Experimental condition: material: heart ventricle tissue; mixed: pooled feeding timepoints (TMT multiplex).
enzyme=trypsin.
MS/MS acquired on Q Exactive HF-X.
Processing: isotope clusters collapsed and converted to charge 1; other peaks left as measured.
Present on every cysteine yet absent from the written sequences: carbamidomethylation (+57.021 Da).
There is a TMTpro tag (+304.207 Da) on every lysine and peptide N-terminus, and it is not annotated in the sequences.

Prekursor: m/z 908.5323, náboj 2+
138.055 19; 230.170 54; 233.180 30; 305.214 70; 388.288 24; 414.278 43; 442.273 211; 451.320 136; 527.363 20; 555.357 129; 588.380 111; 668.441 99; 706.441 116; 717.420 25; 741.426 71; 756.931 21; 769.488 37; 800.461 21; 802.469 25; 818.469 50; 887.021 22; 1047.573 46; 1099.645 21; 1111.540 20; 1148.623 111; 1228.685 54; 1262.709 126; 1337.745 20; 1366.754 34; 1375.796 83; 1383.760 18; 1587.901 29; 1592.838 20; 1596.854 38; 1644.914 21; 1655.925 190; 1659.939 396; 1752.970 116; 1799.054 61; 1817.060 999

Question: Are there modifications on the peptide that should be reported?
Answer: No, none to report.

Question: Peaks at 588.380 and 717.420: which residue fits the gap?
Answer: The peaks are 129.040 apart, matching glutamate (E) with residue mass 129.043.

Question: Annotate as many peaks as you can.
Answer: 451.320: y_1; 588.380: y_2; 717.420: y_3; 818.469: y_4; 1047.573: y_6; 1148.623: y_7; 442.273: b_1; 555.357: b_2; 668.441: b_3; 769.488: b_4; 1099.645: b_7; 1228.685: b_8; 800.461: y_4-H2O; 414.278: a_1; 527.363: a_2; 305.214: intact tag

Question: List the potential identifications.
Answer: HIITTQTEHK
Confidence: 0.99
Other contenders: -

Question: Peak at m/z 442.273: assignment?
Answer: What appears at m/z 442.273 is b_1, namely the first residue (H), charge 1+.

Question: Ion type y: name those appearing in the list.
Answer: y1, y2, y3, y4, y6 and y7.

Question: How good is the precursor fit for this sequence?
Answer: Calc. m/z 908.5323, error 0.0 ppm.